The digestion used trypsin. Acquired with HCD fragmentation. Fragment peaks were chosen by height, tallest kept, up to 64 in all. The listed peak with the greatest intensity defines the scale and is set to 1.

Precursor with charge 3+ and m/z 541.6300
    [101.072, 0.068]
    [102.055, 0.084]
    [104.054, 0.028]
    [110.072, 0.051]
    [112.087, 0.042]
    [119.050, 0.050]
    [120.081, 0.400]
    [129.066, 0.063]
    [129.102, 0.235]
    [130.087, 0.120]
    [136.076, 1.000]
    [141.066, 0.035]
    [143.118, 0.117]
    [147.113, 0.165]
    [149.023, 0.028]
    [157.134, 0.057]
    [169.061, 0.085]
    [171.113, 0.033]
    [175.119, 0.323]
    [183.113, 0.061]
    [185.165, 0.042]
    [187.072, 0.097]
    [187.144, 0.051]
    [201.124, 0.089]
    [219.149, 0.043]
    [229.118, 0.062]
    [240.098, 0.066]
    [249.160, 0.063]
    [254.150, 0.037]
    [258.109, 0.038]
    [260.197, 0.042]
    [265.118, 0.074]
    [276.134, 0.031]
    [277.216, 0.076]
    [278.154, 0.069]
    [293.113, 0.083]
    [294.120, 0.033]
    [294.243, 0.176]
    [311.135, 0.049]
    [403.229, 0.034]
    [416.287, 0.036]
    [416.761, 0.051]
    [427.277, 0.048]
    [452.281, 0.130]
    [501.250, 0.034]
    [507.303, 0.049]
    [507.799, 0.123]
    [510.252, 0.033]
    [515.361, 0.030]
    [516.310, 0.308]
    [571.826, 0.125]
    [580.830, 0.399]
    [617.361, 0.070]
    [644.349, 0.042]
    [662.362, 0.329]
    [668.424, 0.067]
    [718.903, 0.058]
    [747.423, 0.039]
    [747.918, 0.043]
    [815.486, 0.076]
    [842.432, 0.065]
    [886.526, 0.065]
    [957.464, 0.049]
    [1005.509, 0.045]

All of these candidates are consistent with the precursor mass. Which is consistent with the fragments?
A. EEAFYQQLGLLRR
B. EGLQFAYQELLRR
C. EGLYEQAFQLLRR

Choose C, EGLYEQAFQLLRR. Matched b and y ion counts: 2 for A, 5 for B and 8 for C.

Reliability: 90%
Labelled peaks: 175.12 [y1], 416.76 [y6++], 452.28 [y7++], 516.31 [y8++], 580.83 [y9++], 662.36 [y10++], 718.90 [y11++], 187.07 [b2], 427.28 [y3-NH3], 668.42 [y5-NH3], 815.49 [y6-NH3], 886.53 [y7-NH3], 507.80 [y8-NH3++], 571.83 [y9-H2O++], 169.06 [b2-H2O], 102.06 [a1], 143.12 [GL-CO internal], 171.11 [GL internal], 240.10 [EQ-H2O internal], 258.11 [EQ internal], 265.12 [YE-CO internal], 276.13 [FQ internal], 293.11 [YE internal], 101.07 [imm. Q], 112.09 [imm. R-NH3], 120.08 [imm. F], 136.08 [imm. Y]